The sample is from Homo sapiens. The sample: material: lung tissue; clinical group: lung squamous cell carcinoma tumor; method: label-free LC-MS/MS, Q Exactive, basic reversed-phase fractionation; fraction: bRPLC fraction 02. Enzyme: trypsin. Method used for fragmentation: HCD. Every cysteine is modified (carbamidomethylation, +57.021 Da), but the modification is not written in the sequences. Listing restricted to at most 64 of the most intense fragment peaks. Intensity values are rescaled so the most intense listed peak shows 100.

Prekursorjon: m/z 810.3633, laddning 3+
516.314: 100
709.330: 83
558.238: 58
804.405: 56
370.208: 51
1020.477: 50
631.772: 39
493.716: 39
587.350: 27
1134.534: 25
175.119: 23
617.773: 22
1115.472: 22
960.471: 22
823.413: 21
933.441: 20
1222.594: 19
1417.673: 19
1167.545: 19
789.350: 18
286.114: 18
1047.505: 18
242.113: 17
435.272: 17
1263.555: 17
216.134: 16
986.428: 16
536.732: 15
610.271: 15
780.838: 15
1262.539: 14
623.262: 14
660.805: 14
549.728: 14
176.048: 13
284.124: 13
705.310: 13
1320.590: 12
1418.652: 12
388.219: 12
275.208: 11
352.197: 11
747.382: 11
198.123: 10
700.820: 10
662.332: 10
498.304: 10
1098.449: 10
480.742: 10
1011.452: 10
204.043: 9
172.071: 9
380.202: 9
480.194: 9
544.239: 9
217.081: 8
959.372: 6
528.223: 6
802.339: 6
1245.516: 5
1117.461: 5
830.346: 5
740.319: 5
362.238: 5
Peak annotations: y2 at 275.208 | y3 at 362.238 | y5 at 516.314 | y6 at 587.350 | y7 at 747.382 | y8 at 804.405 | y9 at 933.441 | y10 at 1020.477 | y11 at 1167.545 | y17++ at 1011.452 | b7 at 986.428 | b7++ at 493.716 | b8 at 1115.472 | b8++ at 558.238 | b9 at 1262.539 | b9++ at 631.772 | b10++ at 705.310 | y5-H2O at 498.304 | b8-NH3 at 1098.449 | b8-NH3++ at 549.728 | b9-NH3 at 1245.516 | b9-NH3++ at 623.262 | a3 at 380.202 | SK-H2O internal at 198.123 | SK internal at 216.134 | SE internal at 217.081 | PGS internal at 242.113 | PGSK internal at 370.208
Proposed peptide: (carb)-INHCRFDEFFSEGCAPGSKK
Confidence: 99%
Lower-ranked matches: none
Theoretical neutral mass: 2428.0688 Da; Source protein: Serotransferrin (TF, P02787); Location: 490-509; Neutral mass: 2428.068 Da; Stretches of unproven order: I1-H3, C4-D7, P16-G17